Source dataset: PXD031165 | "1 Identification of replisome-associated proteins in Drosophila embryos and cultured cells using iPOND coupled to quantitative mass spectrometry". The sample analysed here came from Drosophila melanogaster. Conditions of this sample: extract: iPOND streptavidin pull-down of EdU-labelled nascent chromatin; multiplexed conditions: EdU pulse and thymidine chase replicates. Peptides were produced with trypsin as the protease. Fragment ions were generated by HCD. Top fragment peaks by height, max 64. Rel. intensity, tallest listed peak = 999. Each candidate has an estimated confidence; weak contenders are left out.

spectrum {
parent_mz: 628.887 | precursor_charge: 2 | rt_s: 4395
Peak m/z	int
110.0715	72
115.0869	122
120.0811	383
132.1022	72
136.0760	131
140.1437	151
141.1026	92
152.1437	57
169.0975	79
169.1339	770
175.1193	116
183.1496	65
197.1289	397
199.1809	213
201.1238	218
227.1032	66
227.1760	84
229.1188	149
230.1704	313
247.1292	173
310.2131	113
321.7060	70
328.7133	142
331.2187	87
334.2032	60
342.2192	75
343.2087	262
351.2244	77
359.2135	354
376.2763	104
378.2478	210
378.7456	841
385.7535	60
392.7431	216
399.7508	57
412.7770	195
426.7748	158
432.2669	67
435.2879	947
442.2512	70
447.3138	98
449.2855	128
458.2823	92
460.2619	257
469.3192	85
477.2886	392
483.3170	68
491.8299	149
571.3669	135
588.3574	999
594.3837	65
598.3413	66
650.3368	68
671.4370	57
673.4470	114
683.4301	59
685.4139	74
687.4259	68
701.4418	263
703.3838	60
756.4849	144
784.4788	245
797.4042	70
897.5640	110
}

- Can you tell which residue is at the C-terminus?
  Leucine or isoleucine [L/I].

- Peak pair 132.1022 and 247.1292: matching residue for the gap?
  Here the gap is 115.0270, a match for aspartate (D) with its residue mass of 115.0269.

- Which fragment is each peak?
  132.1022 is y1 +I, 247.1292 is y2 +D, 588.3574 is b3 +ETK(tmt), 685.4139 is b4 +P, 343.2087 is b4 2+, 784.4788 is b5 +V, 392.7431 is b5 2+, 897.5640 is b6 +L, 449.2855 is b6 2+, 229.1188 is y2-H2O, 334.2032 is b4-H2O 2+, 756.4849 is a5, 310.2131 is int PVL, 230.1704 is cleaved tag

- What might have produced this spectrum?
  * ETK(tmt)PVLLDI (very high, 98%)

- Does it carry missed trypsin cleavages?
  None.

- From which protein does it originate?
  Calcium uptake protein 1 homolog, mitochondrial (MICU1, A2VEI2), residues 517 to 525.

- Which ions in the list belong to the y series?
  y1 and y2.

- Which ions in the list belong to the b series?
  b3, b4, b5 and b6.